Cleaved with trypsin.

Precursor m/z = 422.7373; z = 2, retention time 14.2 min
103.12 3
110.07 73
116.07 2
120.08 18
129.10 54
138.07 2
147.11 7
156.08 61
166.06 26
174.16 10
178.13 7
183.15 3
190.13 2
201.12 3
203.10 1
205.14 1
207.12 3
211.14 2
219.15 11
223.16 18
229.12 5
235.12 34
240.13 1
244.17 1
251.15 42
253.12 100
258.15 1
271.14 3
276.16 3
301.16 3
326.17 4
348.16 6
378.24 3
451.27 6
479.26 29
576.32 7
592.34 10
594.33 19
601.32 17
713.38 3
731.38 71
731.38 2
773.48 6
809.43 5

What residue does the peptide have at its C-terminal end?
Histidine (H)

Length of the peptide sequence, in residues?
Residue count: 7.

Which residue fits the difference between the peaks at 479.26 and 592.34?
That is a gap of 113.08, so it matches leucine or isoleucine (L/I) (residue mass 113.08).

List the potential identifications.
- LHDILPH [very strong, 98%]

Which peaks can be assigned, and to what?
110.07 (imm(H)), 138.07 (y1-H2O), 156.08 (y1), 223.16 (a2), 235.12 (y2-H2O), 240.13 (b4 2+), 251.15 (b2), 348.16 (b3-H2O), 451.27 (a4), 479.26 (b4), 576.32 (y5-H2O), 592.34 (b5), 594.33 (y5), 713.38 (y6-H2O), 731.38 (y6)

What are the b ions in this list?
b2, b4 and b5.

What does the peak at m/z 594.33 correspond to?
The peak at m/z 594.33 is y5: the last 5 residues (DILPH), charge 1+.

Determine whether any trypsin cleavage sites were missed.
No.